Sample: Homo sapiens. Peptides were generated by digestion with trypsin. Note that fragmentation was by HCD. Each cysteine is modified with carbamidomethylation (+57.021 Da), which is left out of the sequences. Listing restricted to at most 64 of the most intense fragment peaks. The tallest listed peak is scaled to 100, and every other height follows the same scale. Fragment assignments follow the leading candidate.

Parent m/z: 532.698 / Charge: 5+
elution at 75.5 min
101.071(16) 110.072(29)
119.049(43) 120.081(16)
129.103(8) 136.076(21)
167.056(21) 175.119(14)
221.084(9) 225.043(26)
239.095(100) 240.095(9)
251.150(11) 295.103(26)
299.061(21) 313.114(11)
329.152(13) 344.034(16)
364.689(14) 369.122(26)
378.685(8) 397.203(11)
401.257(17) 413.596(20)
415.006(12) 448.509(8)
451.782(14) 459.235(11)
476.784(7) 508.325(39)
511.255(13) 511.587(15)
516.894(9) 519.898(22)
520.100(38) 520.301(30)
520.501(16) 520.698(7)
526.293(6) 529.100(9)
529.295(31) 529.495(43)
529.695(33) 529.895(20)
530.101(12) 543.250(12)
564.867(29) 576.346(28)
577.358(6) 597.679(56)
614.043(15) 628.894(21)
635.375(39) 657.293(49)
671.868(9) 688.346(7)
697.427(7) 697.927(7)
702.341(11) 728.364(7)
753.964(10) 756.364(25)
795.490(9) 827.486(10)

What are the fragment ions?
175.119 (y1 +R); 401.257 (y6++); 451.782 (y7++ +T); 508.325 (y8++ +L); 564.867 (y9++ +I); 628.894 (y10++ +Q); 697.427 (y11++ +H); 753.964 (y12++ +L); 827.486 (y13++ +M[+15.9949]); 597.679 (y14+++ +H); 635.375 (y15+++ +L); 543.250 (b4); 657.293 (b5 +N); 329.152 (b5++); 756.364 (b6 +V); 378.685 (b6++); 702.341 (b11++); 511.255 (b12+++ +Q); 795.490 (y13-CH4SO++); 519.898 (prec-CH4SO^5); 529.100 (prec-H2O^5); 529.295 (prec-NH3^5); 101.071 (Q immonium); 110.072 (H immonium); 120.081 (F immonium); 511.587 (b12+++ 13C); 520.100 (prec-CH4SO^5 13C); 520.301 (prec-CH4SO^5 13C2); 520.501 (prec-CH4SO^5 13C3); 529.495 (prec-NH3^5 13C); 529.695 (prec-NH3^5 13C2); 529.895 (prec-NH3^5 13C3); 697.927 (y11++ 13C)

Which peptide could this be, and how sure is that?
- EREQNVLHM[+15.9949]LHQILTPFLLRR - near certain